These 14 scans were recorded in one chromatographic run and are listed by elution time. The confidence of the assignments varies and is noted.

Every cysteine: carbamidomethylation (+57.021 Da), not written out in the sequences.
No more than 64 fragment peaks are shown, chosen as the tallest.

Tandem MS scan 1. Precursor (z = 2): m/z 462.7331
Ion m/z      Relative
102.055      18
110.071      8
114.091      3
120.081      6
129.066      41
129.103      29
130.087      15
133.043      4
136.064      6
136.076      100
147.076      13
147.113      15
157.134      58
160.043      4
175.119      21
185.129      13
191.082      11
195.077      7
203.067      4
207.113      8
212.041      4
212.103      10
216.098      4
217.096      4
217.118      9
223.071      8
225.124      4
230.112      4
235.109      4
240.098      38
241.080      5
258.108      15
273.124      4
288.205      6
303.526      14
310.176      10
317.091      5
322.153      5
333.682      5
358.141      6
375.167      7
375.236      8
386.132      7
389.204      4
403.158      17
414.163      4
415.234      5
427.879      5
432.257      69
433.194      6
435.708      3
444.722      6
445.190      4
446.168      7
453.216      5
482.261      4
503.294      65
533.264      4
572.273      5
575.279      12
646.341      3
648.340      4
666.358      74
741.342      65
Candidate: EQYAGSIR as its M+1 isotope, confident, 99%
Modifications: none; Explained intensity: 54%; Bond coverage: 6 of 7; From protein: Valine--tRNA ligase (valS, A0ABT6TDE8)
Explained peaks: 102.055 [a_1]; 129.066 [int AG]; 136.076 [Y immonium]; 175.119 [y_1]; 207.113 [int YA-CO]; 216.098 [int AGS]; 230.112 [a_2]; 235.109 [int YA]; 240.098 [b_2-H2O]; 241.080 [b_2-NH3]; 258.108 [b_2]; 288.205 [y_2]; 333.682 [y_6++]; 375.236 [y_3]; 403.158 [b_3-H2O]; 415.234 [y_4-NH3]; 432.257 [y_4]; 503.294 [y_5]; 666.358 [y_6]

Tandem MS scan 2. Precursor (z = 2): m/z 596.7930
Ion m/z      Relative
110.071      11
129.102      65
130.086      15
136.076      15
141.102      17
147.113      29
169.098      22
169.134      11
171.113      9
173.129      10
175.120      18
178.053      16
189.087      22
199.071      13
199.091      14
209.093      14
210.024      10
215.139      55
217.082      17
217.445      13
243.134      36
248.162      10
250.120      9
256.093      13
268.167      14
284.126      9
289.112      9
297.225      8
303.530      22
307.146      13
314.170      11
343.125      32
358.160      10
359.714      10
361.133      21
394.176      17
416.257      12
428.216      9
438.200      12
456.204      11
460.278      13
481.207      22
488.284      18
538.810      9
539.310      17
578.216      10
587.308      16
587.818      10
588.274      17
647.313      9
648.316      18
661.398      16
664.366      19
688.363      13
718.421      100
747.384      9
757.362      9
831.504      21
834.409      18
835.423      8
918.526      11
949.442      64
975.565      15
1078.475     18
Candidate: IEDSVNQAGMK as its M+1 isotope, confident, 99%
Modifications: none; Explained intensity: 29%; Bond coverage: 6 of 10; From protein: Extracellular solute-binding protein (KB449_06020, A0ABT6TCV5)
Explained peaks: 129.102 [y_1-H2O]; 130.086 [y_1-NH3]; 147.113 [y_1]; 215.139 [a_2]; 243.134 [b_2]; 358.160 [b_3]; 648.316 [y_6]; 747.384 [y_7]; 834.409 [y_8]; 949.442 [y_9]; 1078.475 [y_10]

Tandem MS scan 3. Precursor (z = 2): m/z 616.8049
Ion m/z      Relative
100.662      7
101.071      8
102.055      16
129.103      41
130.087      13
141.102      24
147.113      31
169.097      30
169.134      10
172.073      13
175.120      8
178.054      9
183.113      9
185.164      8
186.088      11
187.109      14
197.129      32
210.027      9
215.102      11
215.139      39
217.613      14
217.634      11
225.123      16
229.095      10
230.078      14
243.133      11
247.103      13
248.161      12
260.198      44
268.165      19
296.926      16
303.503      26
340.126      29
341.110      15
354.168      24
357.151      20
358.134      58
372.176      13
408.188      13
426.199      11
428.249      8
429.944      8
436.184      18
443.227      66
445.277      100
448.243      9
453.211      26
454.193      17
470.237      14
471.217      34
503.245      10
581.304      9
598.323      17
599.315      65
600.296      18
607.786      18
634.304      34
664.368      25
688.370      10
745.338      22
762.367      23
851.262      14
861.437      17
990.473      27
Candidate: unidentified

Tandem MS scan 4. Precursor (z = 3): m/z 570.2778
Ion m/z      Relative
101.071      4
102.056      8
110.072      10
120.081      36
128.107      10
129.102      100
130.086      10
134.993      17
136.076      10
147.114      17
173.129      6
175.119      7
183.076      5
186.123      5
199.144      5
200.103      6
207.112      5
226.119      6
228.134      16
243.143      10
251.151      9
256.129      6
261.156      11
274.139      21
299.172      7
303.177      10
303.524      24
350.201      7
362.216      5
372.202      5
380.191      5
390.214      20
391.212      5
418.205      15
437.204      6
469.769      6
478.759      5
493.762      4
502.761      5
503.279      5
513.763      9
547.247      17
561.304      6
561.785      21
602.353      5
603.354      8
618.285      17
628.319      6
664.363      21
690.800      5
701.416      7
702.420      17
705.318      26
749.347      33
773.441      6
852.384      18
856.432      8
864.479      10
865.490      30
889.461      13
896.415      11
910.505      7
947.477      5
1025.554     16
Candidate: KHFSQVEFSAEDAGR as its M+1 isotope, confident, 99%
Modifications: none; Explained intensity: 23%; Bond coverage: 8 of 14; From protein: 2-isopropylmalate synthase (leuA, A0ABT6TLH5)
Explained peaks: 101.071 [Q immonium]; 102.056 [E immonium]; 110.072 [H immonium]; 120.081 [F immonium]; 175.119 [y_1]; 303.177 [y_3]; 418.205 [y_4]; 547.247 [y_5]; 618.285 [y_6]; 628.319 [b_5]; 705.318 [y_7]; 852.384 [y_8]; 856.432 [b_7]

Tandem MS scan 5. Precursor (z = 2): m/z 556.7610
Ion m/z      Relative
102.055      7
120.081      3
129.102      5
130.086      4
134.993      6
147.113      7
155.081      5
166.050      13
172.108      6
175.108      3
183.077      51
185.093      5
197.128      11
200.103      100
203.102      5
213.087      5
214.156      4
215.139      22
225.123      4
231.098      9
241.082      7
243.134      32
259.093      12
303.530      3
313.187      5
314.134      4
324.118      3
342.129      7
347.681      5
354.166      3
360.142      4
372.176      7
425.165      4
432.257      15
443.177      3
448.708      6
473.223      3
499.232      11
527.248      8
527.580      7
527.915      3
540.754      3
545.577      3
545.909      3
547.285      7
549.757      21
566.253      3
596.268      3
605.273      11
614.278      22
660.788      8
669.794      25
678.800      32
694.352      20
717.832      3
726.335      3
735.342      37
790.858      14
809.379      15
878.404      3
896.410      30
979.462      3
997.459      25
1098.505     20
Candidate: no peptide assigned

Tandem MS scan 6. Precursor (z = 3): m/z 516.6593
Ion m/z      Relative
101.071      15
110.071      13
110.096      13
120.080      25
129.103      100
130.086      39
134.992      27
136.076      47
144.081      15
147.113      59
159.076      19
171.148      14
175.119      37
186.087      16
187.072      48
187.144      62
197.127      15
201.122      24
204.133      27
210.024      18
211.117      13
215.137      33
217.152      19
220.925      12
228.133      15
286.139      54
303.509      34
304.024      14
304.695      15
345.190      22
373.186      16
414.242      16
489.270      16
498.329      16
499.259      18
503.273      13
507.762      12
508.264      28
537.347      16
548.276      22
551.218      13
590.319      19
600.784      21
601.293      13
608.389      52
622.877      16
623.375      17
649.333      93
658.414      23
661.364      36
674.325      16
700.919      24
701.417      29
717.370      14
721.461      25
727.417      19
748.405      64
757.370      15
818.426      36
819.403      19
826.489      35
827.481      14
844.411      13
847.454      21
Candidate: ARPVIAIVGRPNVGK as its M+1 isotope, confident, 99%
Modifications: none; Explained intensity: 29%; Bond coverage: 7 of 14; From protein: GTPase Der (der, A0ABT6THY6)
Explained peaks: 129.103 [y_1-H2O]; 130.086 [y_1-NH3]; 147.113 [y_1]; 204.133 [y_2]; 211.117 [b_2-NH3]; 304.695 [b_6++]; 537.347 [b_5]; 608.389 [b_6]; 622.877 [b_12++]; 623.375 [b_12++ iso1]; 700.919 [b_14++]; 701.417 [b_14++ iso1]; 721.461 [b_7]; 727.417 [y_7]; 826.489 [y_8]

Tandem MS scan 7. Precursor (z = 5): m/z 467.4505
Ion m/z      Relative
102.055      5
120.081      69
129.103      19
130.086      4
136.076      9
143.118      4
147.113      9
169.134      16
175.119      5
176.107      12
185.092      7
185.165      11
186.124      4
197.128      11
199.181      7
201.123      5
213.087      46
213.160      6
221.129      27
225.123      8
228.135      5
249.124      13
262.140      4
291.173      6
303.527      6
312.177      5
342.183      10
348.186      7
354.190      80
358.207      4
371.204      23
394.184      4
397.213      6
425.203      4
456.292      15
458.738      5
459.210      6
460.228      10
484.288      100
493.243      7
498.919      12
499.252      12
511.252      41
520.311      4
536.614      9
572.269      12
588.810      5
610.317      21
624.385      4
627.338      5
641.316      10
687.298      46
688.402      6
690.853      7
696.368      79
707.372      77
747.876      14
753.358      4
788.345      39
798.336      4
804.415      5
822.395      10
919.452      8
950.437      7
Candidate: LVVEEGVINVERPSD(me)NKEHR, unlikely, 20% / LVVEEGVINVE(me)RPSDNKEHR, unlikely, 10% / LVVEEGVINVER(me)PSDNKEHR, unlikely, 5%
Explained peaks under the best match: 102.055 [E immonium]; 175.119 [y_1]; 185.165 [a_2]; 213.160 [b_2]; 312.177 [y_2]; 342.183 [y_5++]; 498.919 [y_12+++]; 499.252 [y_12+++ iso1]; 536.614 [y_13+++]; 627.338 [b_6]; 641.316 [y_10++]; 690.853 [y_11++]; 747.876 [y_12++]; 804.415 [y_13++]

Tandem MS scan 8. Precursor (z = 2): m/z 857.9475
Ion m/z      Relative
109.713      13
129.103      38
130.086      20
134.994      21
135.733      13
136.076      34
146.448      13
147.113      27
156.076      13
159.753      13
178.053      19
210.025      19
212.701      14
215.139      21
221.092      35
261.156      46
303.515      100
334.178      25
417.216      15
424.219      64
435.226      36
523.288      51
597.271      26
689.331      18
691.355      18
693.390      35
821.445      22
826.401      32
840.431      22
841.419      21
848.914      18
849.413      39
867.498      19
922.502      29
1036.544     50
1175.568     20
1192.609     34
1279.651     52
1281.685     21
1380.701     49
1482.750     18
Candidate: YGITSGVNTQGIVYNK as its M+1 isotope, confident, 99%
Modifications: none; Explained intensity: 62%; Bond coverage: 12 of 15; From protein: Extracellular solute-binding protein (KB449_17000, A0ABT6TLI8)
Explained peaks: 129.103 [y_1-H2O]; 130.086 [y_1-NH3]; 136.076 [Y immonium]; 147.113 [y_1]; 215.139 [int IT]; 221.092 [b_2]; 261.156 [y_2]; 334.178 [b_3]; 417.216 [b_4-H2O]; 424.219 [y_3]; 435.226 [b_4]; 523.288 [y_4]; 693.390 [y_6]; 821.445 [y_7]; 848.914 [precursor-NH3++]; 849.413 [precursor-NH3++ iso1]; 922.502 [y_8]; 1036.544 [y_9]; 1192.609 [y_11]; 1279.651 [y_12]; 1380.701 [y_13]

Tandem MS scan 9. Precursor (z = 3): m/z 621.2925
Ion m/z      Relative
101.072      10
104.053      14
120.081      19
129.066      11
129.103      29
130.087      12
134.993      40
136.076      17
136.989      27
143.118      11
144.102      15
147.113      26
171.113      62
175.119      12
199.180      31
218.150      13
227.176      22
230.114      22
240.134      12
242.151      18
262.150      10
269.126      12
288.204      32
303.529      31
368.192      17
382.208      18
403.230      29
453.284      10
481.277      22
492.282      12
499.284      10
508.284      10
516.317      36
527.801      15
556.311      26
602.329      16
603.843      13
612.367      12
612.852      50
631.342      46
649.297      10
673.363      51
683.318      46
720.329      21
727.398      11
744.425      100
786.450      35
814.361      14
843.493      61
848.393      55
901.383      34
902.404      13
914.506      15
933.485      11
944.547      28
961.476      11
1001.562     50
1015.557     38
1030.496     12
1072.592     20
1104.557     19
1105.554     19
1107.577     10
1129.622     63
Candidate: RED(me)SFAAGLSMGGYGAMK, unlikely, 30% / RE(me)DSFAAGLSMGGYGAMK, unlikely, 5%
Explained peaks under the best match: 104.053 [M immonium]; 120.081 [F immonium]; 129.103 [y_1-H2O]; 130.087 [y_1-NH3]; 136.076 [Y immonium]; 147.113 [y_1]; 269.126 [b_2-NH3]; 649.297 [b_5]; 683.318 [y_7]; 720.329 [b_6]; 814.361 [y_8]; 848.393 [b_8]; 901.383 [y_9]; 933.485 [a_9]; 961.476 [b_9]; 1030.496 [b_10-H2O]

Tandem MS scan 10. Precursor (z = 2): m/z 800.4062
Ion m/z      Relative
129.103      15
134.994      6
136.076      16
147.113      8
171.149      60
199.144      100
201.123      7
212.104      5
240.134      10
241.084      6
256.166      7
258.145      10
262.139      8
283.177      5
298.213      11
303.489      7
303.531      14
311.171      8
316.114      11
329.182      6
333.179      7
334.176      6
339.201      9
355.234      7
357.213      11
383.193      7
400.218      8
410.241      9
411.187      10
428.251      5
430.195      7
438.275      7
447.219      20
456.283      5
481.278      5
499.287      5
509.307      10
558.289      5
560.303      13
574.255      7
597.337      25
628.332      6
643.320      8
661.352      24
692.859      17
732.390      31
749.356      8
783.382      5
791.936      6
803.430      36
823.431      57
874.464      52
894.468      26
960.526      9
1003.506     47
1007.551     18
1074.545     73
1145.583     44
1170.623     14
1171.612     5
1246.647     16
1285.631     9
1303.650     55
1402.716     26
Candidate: EEGLYLAPEPPVER as its M+1 isotope, probable, 90%
Modifications: none; Explained intensity: 17%; Bond coverage: 6 of 13; From protein: HAD family hydrolase (KB449_07510, A0ABT6TDB0)
Explained peaks: 136.076 [Y immonium]; 241.084 [b_2-H2O]; 316.114 [b_3]; 411.187 [b_4-H2O]; 574.255 [b_5-H2O]; 597.337 [y_5]; 823.431 [y_7]; 894.468 [y_8]; 1007.551 [y_9]; 1170.623 [y_10]

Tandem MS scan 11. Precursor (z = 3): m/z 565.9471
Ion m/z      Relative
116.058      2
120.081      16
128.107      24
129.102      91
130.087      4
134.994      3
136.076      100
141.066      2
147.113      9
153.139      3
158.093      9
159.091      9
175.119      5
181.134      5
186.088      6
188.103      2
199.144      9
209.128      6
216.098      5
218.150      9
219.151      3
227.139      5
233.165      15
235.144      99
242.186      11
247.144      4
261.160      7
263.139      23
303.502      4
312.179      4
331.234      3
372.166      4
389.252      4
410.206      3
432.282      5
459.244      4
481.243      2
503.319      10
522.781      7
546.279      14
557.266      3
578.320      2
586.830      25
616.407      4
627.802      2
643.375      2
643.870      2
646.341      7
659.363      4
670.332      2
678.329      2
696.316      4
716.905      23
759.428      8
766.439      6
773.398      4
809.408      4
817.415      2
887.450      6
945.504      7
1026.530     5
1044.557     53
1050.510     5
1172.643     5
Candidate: (ac)-LANTGFYNNLSFHR, likely, 70%
Explained peaks: 120.081 [F immonium]; 128.107 [a_1]; 136.076 [Y immonium]; 158.093 [y_1-NH3]; 175.119 [y_1]; 199.144 [a_2]; 209.128 [b_2-H2O]; 227.139 [b_2]; 312.179 [y_2]; 372.166 [int SFH]; 459.244 [y_3]; 481.243 [b_5-H2O]; 546.279 [y_4]; 627.802 [y_10++]; 659.363 [y_5]; 678.329 [y_11++]; 773.398 [y_6]; 887.450 [y_7]; 1050.510 [y_8]

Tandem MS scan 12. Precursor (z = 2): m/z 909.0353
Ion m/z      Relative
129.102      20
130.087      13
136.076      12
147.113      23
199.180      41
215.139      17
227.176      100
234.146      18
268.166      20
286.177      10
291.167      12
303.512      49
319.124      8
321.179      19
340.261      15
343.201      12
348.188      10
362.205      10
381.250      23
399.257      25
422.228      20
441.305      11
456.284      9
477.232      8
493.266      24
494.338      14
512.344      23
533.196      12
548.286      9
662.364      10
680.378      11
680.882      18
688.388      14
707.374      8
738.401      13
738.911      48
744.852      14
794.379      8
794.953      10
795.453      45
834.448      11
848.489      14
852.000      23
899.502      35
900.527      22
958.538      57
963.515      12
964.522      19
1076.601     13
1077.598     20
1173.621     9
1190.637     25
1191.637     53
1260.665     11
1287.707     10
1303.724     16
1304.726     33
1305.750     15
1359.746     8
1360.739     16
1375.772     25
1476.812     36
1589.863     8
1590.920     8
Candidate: ILLTAGAEKAEGLAAFLK as its M+1 isotope, probable, 90%
Modifications: none; Explained intensity: 43%; Bond coverage: 7 of 17; From protein: Phosphoribosylformylglycinamidine synthase subunit PurL (purL, A0A3D9I0W6)
Explained peaks: 129.102 [y_1-H2O]; 130.087 [y_1-NH3]; 147.113 [y_1]; 199.180 [a_2]; 227.176 [b_2]; 268.166 [int LTA-H2O]; 286.177 [int LTA]; 340.261 [b_3]; 343.201 [int LTAG]; 441.305 [b_4]; 494.338 [b_5-H2O]; 512.344 [b_5]; 688.388 [y_14++]; 738.911 [y_15++]; 795.453 [y_16++]; 848.489 [y_8]; 852.000 [y_17++]; 1287.707 [y_13-NH3]; 1304.726 [y_13]; 1375.772 [y_14]; 1476.812 [y_15]

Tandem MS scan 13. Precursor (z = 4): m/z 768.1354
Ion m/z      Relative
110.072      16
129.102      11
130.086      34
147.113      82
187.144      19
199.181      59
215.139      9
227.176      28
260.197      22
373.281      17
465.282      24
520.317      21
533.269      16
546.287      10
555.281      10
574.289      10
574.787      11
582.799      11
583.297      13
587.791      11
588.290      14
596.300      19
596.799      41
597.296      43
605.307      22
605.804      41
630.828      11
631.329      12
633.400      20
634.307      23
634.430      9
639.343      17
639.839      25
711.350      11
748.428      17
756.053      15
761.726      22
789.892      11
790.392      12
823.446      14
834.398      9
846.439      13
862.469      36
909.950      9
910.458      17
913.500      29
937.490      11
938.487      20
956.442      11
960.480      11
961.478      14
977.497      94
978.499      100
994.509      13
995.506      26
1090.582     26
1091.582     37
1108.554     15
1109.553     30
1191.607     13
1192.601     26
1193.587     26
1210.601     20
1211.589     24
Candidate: MGAVQNRLEHTINNLQTASENLTAAESR as its M+1 isotope, possible, 45% / MGAVQNRLEHTINNLQ(deam)TASENLTAAESR, unlikely, 5%
Explained peaks under the best match: 110.072 [H immonium]; 533.269 [y_5]; 574.787 [y_11++]; 634.307 [y_6]; 789.892 [b_14++]; 790.392 [b_14++ iso1]; 846.439 [b_15++]; 910.458 [b_16++]

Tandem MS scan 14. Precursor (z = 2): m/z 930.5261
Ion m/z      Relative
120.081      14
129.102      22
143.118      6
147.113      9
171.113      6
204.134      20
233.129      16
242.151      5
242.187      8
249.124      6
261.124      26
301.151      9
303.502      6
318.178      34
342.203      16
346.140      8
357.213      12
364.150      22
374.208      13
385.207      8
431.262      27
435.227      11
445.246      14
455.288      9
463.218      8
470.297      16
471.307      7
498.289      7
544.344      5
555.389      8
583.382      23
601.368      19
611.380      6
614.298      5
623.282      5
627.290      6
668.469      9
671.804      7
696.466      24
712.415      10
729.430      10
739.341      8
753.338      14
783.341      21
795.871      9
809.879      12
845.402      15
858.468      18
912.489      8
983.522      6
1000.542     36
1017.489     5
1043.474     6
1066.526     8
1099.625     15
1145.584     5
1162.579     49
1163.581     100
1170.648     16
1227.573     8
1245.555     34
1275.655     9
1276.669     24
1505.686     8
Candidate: LKDLILPPYGPDFELK as its M+2 isotope, probable, 85%
Modifications: none; Explained intensity: 35%; Bond coverage: 6 of 15; From protein: Peptide ABC transporter substrate-binding protein (KB449_21935, A0ABT6TL90)
Explained peaks: 120.081 [F immonium]; 129.102 [y_1-H2O]; 147.113 [y_1]; 242.187 [b_2]; 357.213 [b_3]; 470.297 [b_4]; 555.389 [a_5]; 583.382 [b_5]; 668.469 [a_6]; 696.466 [b_6]; 1162.579 [y_10]; 1163.581 [y_10 iso1]; 1275.655 [y_11]; 1276.669 [y_11 iso1]

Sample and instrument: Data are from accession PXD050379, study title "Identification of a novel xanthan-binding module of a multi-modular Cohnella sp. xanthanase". Species: Cohnella sp. The sample: strain: 56 VKM B-36720; genome: JAZDQE000000000; material: culture supernatant (secretome); extract: in-gel tryptic digest. Proteolytic enzyme: trypsin. Fragmentation: HCD; instrument: Q Exactive HF.